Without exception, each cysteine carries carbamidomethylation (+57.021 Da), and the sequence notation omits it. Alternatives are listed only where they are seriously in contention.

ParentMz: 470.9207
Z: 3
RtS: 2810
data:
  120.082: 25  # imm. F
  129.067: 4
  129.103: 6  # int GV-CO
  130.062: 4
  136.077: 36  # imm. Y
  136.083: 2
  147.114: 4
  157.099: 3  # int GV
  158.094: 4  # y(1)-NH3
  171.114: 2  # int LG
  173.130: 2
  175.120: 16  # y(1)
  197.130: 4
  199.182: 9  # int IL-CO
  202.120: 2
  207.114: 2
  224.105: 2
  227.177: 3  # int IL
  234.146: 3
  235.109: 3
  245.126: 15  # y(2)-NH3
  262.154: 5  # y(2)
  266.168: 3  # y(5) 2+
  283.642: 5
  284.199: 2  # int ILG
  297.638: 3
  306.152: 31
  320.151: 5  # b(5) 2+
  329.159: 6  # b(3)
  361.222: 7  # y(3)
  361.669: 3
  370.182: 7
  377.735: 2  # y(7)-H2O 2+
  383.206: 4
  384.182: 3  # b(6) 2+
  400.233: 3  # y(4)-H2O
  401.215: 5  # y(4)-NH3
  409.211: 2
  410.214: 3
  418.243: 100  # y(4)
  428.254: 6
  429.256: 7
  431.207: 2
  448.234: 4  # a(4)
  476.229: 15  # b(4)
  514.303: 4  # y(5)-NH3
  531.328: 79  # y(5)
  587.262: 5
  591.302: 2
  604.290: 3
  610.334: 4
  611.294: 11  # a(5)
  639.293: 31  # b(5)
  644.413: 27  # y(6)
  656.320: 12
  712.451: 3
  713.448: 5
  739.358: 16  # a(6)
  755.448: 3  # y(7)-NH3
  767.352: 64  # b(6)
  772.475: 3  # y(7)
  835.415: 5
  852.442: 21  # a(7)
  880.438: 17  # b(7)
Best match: GRDFYQILGVSR 99%
Mods: none | Formula: C63H99N19O18 | Calculated monoisotopic mass: 1409.7415 Da | Bonds covered: 9 of 11 | Observed mass: 1409.740 Da | Specificity: one end was not made by the enzyme | Residues whose order the peaks leave open: G1-D3

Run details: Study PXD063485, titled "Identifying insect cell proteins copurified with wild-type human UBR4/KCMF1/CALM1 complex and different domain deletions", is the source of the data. The material is from Trichoplusia ni. Sample details: strain: High Five cells; material: purified recombinant human UBR4/KCMF1/CALM1 complex with copurified insect proteins; extract: HisTrap affinity and size-exclusion purification. Protease: trypsin. Acquisition details: instrument Orbitrap Exploris 480, fragmentation HCD.